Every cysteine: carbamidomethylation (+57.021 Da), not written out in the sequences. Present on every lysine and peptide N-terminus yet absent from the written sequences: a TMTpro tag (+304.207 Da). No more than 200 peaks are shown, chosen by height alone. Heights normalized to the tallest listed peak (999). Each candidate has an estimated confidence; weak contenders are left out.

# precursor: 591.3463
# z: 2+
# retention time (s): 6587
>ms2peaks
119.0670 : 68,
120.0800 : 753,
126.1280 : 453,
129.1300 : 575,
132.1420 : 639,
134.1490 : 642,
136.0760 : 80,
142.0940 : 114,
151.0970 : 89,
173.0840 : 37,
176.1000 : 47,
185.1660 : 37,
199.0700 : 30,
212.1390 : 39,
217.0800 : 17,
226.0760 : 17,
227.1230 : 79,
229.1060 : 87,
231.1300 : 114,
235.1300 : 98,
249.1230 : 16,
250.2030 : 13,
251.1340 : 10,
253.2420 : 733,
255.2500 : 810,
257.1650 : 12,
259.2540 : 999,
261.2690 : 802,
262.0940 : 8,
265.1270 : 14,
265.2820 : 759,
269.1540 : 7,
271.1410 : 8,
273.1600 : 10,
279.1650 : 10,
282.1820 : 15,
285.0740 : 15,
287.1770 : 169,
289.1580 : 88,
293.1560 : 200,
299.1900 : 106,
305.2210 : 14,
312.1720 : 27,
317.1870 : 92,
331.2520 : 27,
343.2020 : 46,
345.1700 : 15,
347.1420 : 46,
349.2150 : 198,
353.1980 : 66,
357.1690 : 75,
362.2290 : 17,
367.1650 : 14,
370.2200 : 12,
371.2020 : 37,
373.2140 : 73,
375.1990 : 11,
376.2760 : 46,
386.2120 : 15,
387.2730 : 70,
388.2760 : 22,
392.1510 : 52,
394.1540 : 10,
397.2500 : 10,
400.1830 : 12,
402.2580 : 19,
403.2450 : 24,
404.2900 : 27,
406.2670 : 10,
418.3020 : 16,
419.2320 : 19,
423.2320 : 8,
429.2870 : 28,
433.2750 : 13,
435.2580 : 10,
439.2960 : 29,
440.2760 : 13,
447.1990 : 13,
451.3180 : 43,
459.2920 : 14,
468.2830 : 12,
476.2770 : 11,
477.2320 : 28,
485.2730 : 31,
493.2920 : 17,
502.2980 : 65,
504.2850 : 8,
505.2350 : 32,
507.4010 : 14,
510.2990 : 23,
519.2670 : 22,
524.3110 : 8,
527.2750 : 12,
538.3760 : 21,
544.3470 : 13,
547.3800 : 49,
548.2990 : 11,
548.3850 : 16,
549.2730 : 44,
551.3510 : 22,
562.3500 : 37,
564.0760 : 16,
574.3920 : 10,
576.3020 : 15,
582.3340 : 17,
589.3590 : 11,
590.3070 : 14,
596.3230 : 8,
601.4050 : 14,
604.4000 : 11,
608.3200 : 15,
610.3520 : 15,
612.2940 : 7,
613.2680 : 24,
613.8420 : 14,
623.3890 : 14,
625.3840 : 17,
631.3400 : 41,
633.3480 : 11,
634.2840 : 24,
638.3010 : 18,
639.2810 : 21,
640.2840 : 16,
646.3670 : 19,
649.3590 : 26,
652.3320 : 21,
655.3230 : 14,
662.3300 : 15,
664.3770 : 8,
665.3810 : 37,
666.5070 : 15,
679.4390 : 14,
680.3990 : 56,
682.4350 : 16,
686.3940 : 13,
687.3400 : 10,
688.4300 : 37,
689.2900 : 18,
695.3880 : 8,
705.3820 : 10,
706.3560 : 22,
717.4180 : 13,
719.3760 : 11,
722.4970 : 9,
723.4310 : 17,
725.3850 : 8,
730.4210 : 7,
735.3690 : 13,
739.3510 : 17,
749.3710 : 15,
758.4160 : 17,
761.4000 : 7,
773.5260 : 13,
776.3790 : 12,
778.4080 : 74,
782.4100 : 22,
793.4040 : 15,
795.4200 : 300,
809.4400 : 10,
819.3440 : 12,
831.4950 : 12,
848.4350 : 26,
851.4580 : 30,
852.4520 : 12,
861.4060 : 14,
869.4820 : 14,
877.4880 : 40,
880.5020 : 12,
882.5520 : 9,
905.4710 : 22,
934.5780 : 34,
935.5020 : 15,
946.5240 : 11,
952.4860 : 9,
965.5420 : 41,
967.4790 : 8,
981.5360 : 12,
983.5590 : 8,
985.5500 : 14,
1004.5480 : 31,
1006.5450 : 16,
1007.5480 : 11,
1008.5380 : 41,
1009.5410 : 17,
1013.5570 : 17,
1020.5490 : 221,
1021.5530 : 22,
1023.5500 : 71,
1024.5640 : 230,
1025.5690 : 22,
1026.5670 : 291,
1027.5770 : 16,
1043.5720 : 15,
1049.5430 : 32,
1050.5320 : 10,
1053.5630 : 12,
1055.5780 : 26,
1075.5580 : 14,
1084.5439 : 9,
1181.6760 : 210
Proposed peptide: VFEDIVR (prob. 90%)
PTMs: only the fixed ones; Elemental formula: C48[13C]7H89N11[15N]2O15; Error: +0.3 ppm; Share of listed intensity explained: 28%; Bond coverage: 4 of 6; Measured neutral mass: 1180.678 Da; Order not shown by the fragments: I5-R7
Matched peaks:
387.2730	y3 +IVR
502.2980	y4 +D
631.3400	y5 +E
778.4080	y6 +F
551.3510	b2 +VF
680.3990	b3 +E
795.4200	b4 +D
485.2730	y4-NH3
120.0800	imm F
126.1280	reporter
129.1300	reporter
132.1420	reporter
134.1490	reporter
388.2760	y3 isotope

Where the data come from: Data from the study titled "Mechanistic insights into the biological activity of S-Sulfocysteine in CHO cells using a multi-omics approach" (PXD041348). The sample was obtained from Cricetulus griseus. Conditions of this sample: run type: fraction series; strain: CHO-K1 GS; material: cells; extract: tryptic peptides, high pH reversed-phase fraction; fraction: fraction 2. Digestion enzyme: trypsin. Acquired on timsTOF Pro.